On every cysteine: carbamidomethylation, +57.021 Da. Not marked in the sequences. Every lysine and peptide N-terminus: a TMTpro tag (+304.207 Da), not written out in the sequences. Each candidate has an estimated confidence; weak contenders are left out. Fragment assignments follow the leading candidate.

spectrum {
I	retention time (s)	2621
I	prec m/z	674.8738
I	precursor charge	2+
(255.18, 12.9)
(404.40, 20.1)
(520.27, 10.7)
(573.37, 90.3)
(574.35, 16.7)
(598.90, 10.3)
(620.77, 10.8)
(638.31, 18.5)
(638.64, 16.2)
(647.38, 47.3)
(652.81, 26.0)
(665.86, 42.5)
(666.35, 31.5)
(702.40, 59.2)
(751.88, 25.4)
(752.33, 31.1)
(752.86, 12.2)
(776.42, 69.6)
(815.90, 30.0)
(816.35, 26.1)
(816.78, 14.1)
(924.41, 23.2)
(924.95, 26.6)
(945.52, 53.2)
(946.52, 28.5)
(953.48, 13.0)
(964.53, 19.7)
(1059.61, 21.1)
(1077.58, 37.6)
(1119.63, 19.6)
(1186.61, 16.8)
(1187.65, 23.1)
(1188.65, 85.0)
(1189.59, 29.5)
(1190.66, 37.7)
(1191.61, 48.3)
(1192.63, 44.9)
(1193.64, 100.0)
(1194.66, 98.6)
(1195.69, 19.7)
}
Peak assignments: 255.18 (y2-NH3) | 404.40 (b1) | 573.37 (y5) | 574.35 (y5 13C) | 647.38 (b3) | 665.86 (p-H2O++) | 702.40 (y6) | 776.42 (b4) | 945.52 (y8) | 964.53 (b6) | 1059.61 (b7-H2O) | 1077.58 (b7)
Best hit: VNEESTIPR
Conf.: 0.99
Formula: C51[13C]7H98N14[15N]2O20
Calculated mass: 1347.7319 Da
Mass error: +0.9 ppm
Cleavages seen: 5 of 8
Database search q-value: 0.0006
Observed mass: 1347.733 Da
Peptide ends: one end was not made by the enzyme
Order taken from the database: N2-E3, S5-T6, P8-R9

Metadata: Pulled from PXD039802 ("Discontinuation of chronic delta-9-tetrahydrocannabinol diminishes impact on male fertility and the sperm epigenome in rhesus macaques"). Species sampled: Macaca mulatta. Experimental condition: run type: fraction series; material: seminal fluid; mixed conditions: pre-THC, moderate THC, heavy THC and post-discontinuation samples plus pooled reference. Enzymatic digestion was performed using trypsin. The data come from Orbitrap Fusion. Low-resolution MS/MS; allow 0.5 m/z on fragment masses.